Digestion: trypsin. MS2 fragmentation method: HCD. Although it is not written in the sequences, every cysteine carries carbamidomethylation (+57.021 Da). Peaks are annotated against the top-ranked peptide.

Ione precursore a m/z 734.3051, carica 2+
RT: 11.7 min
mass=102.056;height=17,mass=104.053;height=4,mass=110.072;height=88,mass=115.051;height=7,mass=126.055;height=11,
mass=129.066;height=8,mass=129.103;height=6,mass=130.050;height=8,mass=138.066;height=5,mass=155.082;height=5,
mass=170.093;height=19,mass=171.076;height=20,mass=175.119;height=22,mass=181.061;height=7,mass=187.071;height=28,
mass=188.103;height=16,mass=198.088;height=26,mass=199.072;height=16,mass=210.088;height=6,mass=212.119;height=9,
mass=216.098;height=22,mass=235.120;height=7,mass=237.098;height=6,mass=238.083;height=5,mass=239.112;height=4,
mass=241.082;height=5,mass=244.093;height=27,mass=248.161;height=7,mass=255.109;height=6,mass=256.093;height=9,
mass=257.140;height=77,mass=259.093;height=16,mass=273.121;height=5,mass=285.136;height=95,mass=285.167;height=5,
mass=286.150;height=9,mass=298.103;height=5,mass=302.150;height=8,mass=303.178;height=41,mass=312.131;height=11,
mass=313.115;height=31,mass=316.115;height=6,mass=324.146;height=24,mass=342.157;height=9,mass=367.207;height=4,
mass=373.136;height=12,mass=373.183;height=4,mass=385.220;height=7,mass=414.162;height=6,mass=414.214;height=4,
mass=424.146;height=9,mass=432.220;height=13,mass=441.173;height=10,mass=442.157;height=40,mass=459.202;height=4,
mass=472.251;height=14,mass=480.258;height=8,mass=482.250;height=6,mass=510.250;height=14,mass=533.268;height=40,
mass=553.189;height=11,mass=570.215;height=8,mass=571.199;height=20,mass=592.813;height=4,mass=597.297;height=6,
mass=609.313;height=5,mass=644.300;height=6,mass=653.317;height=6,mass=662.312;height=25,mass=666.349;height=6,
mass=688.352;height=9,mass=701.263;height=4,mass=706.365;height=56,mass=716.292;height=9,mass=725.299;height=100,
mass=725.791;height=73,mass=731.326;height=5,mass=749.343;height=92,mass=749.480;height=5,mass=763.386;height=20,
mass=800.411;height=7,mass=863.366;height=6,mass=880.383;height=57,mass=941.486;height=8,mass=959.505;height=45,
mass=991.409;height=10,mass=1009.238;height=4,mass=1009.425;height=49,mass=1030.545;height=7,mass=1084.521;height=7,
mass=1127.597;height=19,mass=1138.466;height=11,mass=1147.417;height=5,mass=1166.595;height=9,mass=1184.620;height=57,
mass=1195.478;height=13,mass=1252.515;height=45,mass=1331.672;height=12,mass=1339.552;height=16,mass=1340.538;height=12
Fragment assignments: 175.119: y_1 +R; 303.178: y_2 +Q; 432.220: y_3 +E; 533.268: y_4 +T; 662.312: y_5 +E; 749.343: y_6 +S; 880.383: y_7 +M; 1009.425: y_8 +E; 1138.466: y_9 +E; 1195.478: y_10 +G; 1252.515: y_11 +G; 1339.552: y_12 +S; 216.098: b_2 +QS; 273.121: b_3 +G; 285.167: y_2-H2O; 286.150: y_2-NH3; 414.214: y_3-H2O; 644.300: y_5-H2O; 731.326: y_6-H2O; 863.366: y_7-NH3; 991.409: y_8-H2O; 198.088: b_2-H2O; 199.072: b_2-NH3; 255.109: b_3-H2O; 256.093: b_3-NH3; 312.131: b_4-H2O; 313.115: b_4-NH3; 441.173: b_5-H2O; 442.157: b_5-NH3; 570.215: b_6-H2O; 571.199: b_6-NH3; 701.263: b_7-H2O; 1147.417: b_11-H2O; 188.103: a_2; 725.299: parent-H2O++; 725.791: parent-NH3++; 115.051: internal-GG; 187.071: internal-GE; 241.082: internal-EE-H2O; 244.093: internal-GGE; 259.093: internal-EE; 298.103: internal-GEE-H2O; 316.115: internal-GEE; 373.136: internal-GGEE; 102.056: imm(E); 104.053: imm(M)
Top hit: QSGGEEMSETEQR
Reliability: 99%
Modifications: none
Molecular formula: C55H90N18O27S
Share of listed intensity explained: 54%
Measured neutral mass: 1466.596 Da
Order taken from the database: none